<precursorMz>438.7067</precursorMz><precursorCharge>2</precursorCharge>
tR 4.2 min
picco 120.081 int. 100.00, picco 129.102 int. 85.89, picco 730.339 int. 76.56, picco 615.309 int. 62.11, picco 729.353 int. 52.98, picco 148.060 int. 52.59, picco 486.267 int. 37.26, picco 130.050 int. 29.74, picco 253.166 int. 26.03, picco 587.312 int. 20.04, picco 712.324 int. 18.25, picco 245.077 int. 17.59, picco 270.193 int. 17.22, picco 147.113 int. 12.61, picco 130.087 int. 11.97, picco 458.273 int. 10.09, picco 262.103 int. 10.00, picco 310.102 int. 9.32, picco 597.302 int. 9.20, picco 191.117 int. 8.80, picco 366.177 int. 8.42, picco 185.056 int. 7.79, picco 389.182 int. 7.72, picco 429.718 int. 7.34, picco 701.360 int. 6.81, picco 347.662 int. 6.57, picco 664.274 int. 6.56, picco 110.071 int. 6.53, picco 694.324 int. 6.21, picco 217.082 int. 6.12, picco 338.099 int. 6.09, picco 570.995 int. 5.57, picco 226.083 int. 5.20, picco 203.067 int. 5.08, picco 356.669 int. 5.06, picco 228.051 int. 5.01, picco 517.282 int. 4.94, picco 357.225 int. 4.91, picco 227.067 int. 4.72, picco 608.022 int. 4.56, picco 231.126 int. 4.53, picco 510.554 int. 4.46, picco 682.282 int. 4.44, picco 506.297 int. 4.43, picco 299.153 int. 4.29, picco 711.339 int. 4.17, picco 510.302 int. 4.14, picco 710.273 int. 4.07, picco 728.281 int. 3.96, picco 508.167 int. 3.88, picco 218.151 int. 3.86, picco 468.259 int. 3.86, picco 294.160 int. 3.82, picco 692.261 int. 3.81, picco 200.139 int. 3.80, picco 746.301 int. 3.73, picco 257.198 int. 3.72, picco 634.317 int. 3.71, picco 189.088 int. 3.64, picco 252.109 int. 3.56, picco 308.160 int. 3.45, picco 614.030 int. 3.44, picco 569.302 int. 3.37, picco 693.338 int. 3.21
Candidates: {"LRSEENE": 0.99}
Mods: none | Monoisotopic mass: 875.3985 Da | Mass error: +0.4 ppm | Protein: Large ribosomal subunit protein eL32 (RPL32, P62910) | Taxon: Homo sapiens | Stretches of unproven order: L1-R2
Annotated peaks: 148.060 is y1, 262.103 is y2, 270.193 is b2, 357.225 is b3, 486.267 is b4, 615.309 is b5, 308.160 is b5++, 729.353 is b6, 130.050 is y1-H2O, 245.077 is y2-NH3, 746.301 is y6-NH3, 253.166 is b2-NH3, 468.259 is b4-H2O, 597.302 is b5-H2O, 299.153 is b5-H2O++, 711.339 is b6-H2O, 712.324 is b6-NH3, 356.669 is b6-NH3++, 458.273 is a4, 587.312 is a5, 701.360 is a6, 189.088 is internal SE-CO, 217.082 is internal SE

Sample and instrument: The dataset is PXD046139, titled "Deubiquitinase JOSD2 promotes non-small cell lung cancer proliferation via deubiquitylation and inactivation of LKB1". Source organism: Homo sapiens. The proteins underwent trypsin digestion. Peptides were fragmented with HCD and the spectra were recorded on Q Exactive Plus.